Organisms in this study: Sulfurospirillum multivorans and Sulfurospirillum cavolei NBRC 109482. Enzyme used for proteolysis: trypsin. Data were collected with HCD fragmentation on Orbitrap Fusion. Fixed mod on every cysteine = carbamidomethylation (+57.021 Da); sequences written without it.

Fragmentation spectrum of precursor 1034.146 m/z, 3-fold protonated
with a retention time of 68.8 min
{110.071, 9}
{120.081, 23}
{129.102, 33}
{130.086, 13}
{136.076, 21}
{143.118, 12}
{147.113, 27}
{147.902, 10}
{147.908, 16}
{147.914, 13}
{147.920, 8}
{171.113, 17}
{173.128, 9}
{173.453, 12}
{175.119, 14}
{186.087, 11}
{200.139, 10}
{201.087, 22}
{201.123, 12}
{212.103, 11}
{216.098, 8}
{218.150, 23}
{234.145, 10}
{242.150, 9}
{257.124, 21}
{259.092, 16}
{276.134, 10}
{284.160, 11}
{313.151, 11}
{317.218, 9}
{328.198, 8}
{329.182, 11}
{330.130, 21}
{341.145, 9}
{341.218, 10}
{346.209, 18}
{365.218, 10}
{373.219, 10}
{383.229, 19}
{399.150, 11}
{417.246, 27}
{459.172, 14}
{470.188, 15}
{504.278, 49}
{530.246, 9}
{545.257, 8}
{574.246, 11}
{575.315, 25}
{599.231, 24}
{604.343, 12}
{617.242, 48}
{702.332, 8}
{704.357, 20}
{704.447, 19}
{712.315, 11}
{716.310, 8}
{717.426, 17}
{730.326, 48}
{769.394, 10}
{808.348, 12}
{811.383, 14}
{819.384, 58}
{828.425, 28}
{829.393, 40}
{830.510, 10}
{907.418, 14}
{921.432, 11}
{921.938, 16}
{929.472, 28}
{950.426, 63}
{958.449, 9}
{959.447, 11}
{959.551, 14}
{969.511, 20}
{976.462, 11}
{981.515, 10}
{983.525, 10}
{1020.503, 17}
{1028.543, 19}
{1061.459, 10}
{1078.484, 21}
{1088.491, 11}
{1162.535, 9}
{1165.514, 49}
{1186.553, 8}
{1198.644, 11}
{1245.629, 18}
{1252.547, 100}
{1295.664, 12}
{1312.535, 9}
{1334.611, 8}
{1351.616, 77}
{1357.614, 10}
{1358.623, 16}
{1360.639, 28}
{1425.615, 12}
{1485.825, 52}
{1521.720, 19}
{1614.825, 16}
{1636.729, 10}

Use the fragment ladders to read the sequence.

Precursor: m/z 1034.146; charge: 3+; neutral mass: 3099.416 Da.

In the y series, reading runs from the C-terminus and begins at water plus a proton (19.018):
y1 147.113: +128.095 = K
y2 218.150: +71.037 = A
y3 346.209: +128.059 = Q
y4 417.246: +71.037 = A
y5 504.278: +87.032 = S
y6 575.315: +71.037 = A
y7 704.357: +129.042 = E
y8 819.384: +115.027 = D
y9 950.426: +131.042 = M
y10 1078.484: +128.058 = Q
y11 1165.514: +87.030 = S
y12 1252.547: +87.033 = S
y13 1351.616: +99.069 = V
y15 1521.720: +170.104 = a gap, perhaps A + V, or G + L/I
From the last y ion to the intact peptide (MH+): 1578.70 = an unresolved gap

Start at 1.007 (a proton) and follow the b series from the N-terminus:
b2 201.087: +200.080 = a gap, perhaps A + E
b3 330.130: +129.043 = E
b4 459.172: +129.042 = E
b6 617.242: +158.070 = a gap, perhaps A + S, or G + T
b7 730.326: +113.084 = L/I
b8 829.393: +99.067 = V
b9 976.462: +147.069 = F
b? 1636.729: +660.267 = an unresolved gap

Across the two ladders, b 976.462 to the complement of y 1521.720: 603.25 = an unresolved gap
Across the two ladders, b 1636.729 to the complement of y 1521.720: 57.02 = G
Across the two ladders, b 1636.729 to the complement of y 1351.616: 113.09 = L/I

Putting the steps together: <200.080>EE<158.070>LVF<603.25>GLVSSQMDEASAQAK. This is not a full sequence. Each L may be isoleucine.

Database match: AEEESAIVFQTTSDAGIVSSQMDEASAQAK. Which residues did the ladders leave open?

Gap 200.080 -> AE (200.080)
Gap 158.070 -> SA (158.069)
Gap 603.25 -> QTTSDA (603.250)
Calculated mass 3099.419 Da; observed 3099.416 Da.

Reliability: 0.99
Matched peaks: 147.113 y1, 218.150 y2, 346.209 y3, 417.246 y4, 504.278 y5, 575.315 y6, 704.357 y7, 819.384 y8, 950.426 y9, 1078.484 y10, 1165.514 y11, 1252.547 y12, 1351.616 y13, 1521.720 y15, 201.087 b2, 330.130 b3, 459.172 b4, 617.242 b6, 730.326 b7, 829.393 b8, 976.462 b9, 1636.729 b16, 129.102 y1-H2O, 130.086 y1-NH3, 200.139 y2-H2O, 201.123 y2-NH3, 328.198 y3-H2O, 329.182 y3-NH3, 1061.459 y10-NH3, 599.231 b6-H2O, 712.315 b7-H2O, 811.383 b8-H2O, 958.449 b9-H2O, 702.332 a7, 143.118 internal GI-CO, 171.113 internal GI, 216.098 internal SQ, 242.150 internal AGI, 259.092 internal EE, 276.134 internal FQ, 341.218 internal AGIV, 120.081 imm. F, 959.447 b9-H2O+i